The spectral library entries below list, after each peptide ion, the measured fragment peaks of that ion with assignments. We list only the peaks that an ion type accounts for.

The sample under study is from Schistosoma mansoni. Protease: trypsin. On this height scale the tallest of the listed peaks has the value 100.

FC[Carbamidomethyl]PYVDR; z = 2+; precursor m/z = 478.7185
70.07;65 (Imm-P), 72.08;44 (Imm-V), 112.09;8 (Imm-R-NH3), 120.08;100 (Imm-F), 133.04;8 (Imm-C(cam)), 136.08;44 (Imm-Y), 158.09;10 (y1-NH3), 175.12;68 (y1),
273.12;5 (y2-NH3), 389.21;6 (y3), 552.28;12 (y4), 649.33;68 (y5)
Reliability: almost certain, 98%